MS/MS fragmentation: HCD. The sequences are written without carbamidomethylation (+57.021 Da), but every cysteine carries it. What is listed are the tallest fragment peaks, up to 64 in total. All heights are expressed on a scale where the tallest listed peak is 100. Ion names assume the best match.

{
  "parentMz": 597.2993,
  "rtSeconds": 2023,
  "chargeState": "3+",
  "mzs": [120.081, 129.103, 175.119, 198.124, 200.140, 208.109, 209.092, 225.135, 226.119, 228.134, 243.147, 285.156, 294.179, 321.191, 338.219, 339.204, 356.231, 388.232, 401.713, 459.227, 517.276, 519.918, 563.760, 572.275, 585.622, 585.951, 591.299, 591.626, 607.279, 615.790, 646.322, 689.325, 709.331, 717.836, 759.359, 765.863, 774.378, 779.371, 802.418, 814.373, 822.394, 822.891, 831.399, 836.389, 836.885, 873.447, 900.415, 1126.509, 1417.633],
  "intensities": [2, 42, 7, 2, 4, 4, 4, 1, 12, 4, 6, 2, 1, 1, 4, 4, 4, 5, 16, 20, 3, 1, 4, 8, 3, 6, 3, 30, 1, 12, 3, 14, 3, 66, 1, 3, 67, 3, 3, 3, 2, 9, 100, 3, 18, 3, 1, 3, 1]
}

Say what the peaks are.
120.081 is F immonium, 175.119 is y1, 198.124 is b4-H2O++, 200.140 is int(NL-CO), 225.135 is b2-H2O, 226.119 is b2-NH3, 228.134 is int(NL), 243.147 is b2, 285.156 is int(NLG), 338.219 is b3-H2O, 339.204 is b3-NH3, 356.231 is b3, 388.232 is y3, 401.713 is y6++, 459.227 is y7++, 517.276 is y4, 563.760 is y9-NH3++, 572.275 is y9++, 591.299 is prec-H2O+++, 591.626 is prec-NH3+++, 607.279 is y10-NH3++, 615.790 is y10++, 646.322 is y5, 689.325 is y11++, 717.836 is y12++, 765.863 is y13-NH3++, 774.378 is y13++, 802.418 is y6, 822.394 is y14-H2O++, 822.891 is y14-NH3++, 831.399 is y14++, 873.447 is b8, 900.415 is y7-NH3, 1126.509 is y9-NH3, 1417.633 is y12-NH3

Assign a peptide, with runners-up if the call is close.
  KNLGFSPEDREENVR	confident, 99%

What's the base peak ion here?
The m/z 831.399 peak is y14++, meaning the last 14 residues (NLGFSPEDREENVR), charge 2+.

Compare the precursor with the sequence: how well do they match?
Compared with the calculated m/z (597.2991), the error amounts to +0.3 ppm.

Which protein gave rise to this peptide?
Bifunctional 3'-phosphoadenosine 5'-phosphosulfate synthase 1 (PAPSS1, O43252), residues 97 to 111.

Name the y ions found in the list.
y1, y3, y4, y5, y6, y7, y9, y10, y11, y12, y13 and y14.